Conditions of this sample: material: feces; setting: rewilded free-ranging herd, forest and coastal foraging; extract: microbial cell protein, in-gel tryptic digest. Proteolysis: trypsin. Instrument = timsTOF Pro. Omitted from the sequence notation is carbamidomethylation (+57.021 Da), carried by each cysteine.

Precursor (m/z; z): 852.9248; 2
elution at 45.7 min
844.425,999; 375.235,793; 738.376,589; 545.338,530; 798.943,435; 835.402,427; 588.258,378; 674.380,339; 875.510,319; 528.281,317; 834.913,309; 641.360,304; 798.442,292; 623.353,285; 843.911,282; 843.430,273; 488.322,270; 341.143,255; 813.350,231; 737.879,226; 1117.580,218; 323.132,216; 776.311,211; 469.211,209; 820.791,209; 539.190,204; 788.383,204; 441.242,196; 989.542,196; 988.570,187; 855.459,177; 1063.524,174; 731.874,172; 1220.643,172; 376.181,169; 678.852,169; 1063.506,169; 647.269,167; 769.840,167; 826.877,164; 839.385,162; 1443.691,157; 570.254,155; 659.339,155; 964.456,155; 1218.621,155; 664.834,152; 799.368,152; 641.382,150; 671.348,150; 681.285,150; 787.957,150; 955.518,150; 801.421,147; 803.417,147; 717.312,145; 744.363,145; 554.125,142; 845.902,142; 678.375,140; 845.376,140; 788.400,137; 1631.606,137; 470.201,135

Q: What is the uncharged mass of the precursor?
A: 1703.835 Da, where the mass equals 2 times (m/z − 1.00728).

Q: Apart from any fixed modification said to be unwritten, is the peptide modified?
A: No, none to report.

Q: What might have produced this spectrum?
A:
* ETQQTENSLEGLISR (99%)

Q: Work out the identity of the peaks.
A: 341.143 = b(3)-H2O, 375.235 = y(3), 469.211 = b(4)-H2O, 488.322 = y(4), 545.338 = y(5), 570.254 = b(5)-H2O, 588.258 = b(5), 664.834 = y(12)-H2O++, 674.380 = y(6), 717.312 = b(6), 737.879 = y(13)++, 788.400 = y(14)++, 813.350 = b(7)-H2O, 843.911 = precursor-H2O++, 844.425 = precursor-NH3++, 1117.580 = y(10), 1218.621 = y(11), 1443.691 = b(13)

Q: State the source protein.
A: Short palate, lung and nasal epithelium carcinoma-associated protein 2A (SPLUNC2A, P79124), residues 70 to 84; it is shared, with other genes numbering 2.

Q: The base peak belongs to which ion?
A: The peak at m/z 844.425 belongs to precursor-NH3++, i.e. the whole peptide after loss of ammonia.

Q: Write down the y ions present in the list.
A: y3, y4, y5, y6, y10, y11, y13 and y14.